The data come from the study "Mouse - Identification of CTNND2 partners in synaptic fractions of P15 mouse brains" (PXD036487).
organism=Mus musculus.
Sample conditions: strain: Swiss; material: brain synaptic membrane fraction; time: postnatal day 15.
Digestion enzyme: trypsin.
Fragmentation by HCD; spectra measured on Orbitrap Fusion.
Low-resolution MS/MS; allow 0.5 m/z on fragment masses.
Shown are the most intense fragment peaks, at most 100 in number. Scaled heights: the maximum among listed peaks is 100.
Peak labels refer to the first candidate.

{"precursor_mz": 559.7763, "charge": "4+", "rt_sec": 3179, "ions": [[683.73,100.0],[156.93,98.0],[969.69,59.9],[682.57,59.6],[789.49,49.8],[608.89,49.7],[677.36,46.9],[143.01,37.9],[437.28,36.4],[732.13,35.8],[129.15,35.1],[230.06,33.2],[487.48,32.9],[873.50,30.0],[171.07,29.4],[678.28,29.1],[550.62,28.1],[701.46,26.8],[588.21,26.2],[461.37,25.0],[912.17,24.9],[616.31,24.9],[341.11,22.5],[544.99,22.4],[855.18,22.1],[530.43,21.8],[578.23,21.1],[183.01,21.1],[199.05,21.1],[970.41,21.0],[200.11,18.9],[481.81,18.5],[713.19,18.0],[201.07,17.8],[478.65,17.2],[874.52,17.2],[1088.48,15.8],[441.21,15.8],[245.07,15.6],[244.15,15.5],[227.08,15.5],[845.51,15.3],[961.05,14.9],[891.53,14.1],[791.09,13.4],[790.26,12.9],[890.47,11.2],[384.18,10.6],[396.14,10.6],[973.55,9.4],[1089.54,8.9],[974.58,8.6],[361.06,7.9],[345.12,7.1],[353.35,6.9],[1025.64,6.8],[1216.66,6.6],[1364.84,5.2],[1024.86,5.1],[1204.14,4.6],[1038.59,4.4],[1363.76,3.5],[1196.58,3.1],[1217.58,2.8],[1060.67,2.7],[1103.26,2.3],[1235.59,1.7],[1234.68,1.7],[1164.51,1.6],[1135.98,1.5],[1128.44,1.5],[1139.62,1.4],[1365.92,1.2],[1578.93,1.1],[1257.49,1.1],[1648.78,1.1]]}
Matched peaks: {"530.43": "y_4", "845.51": "y_6 +WE", "973.55": "y_7 +Q", "487.48": "y_7++", "1088.48": "y_8 +D", "544.99": "y_8++", "1216.66": "y_9 +K", "608.89": "y_9++", "1363.76": "y_10 +F", "682.57": "y_10++", "732.13": "y_11++ +V", "855.18": "y_13++ +MD", "912.17": "y_14++ +N", "969.69": "y_15++ +D", "713.19": "y_17+++ +AQ", "171.07": "b_2 +VA", "873.50": "b_8", "437.28": "b_8++", "156.93": "y_1-H2O", "384.18": "y_3-H2O", "396.14": "b_4-H2O", "143.01": "a_2", "789.49": "y_12++ or b_13++", "874.52": "b_8 isotope", "1089.54": "y_8 isotope", "1217.58": "y_9 isotope"}
Suggested sequence: VAQDNMDVFKDQWEKQVR
How sure: secure, 99%
Modifications: none | Calculated monoisotopic mass: 2235.0743 Da | Mass error: +0.8 ppm | Matched intensity: 49% | Cleavages seen: 12 of 17 | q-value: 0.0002